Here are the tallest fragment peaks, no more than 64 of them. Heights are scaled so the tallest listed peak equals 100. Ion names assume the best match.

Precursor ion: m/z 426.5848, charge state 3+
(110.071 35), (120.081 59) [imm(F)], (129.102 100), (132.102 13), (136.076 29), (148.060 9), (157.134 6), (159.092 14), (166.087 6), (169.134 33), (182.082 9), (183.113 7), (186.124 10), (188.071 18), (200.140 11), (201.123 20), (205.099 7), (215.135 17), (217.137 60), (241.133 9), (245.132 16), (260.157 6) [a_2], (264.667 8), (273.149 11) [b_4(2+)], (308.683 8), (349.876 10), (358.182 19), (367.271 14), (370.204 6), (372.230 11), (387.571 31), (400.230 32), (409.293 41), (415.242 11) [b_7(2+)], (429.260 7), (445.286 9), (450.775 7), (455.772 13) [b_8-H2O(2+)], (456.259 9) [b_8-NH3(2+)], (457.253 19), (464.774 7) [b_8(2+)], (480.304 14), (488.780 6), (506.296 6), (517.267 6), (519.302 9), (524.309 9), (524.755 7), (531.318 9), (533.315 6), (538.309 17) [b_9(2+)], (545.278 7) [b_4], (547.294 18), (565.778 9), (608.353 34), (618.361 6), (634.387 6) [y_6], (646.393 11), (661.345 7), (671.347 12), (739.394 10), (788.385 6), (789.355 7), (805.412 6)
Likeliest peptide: RMKEVGKVFLA (0.90)
Molecular formula: C58H100N16O14S; Monoisotopic mass: 1276.7326 Da; Precursor error: +0.0 ppm; Cleavages seen: 5 of 10; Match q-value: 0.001; From protein: Cytosolic purine 5'-nucleotidase (NT5C2, P49902); Protein's organism: Homo sapiens; Neutral mass: 1276.733 Da
Looks chimeric with: SNRVVDLMAHM(ox)ASKE, 4+, precursor 426.71. Ions: y_1 148.06, b_3 358.18, b_4 457.25, b_6 671.35, y_7 789.36

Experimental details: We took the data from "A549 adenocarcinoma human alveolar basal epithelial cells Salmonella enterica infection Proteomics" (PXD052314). Species in the dataset: Escherichia coli and Homo sapiens. Conditions of this sample: strain: A549; material: cells. Data were acquired on peptides that had not been treated with a protease. Instrument and fragmentation method: Orbitrap Exploris 480, HCD.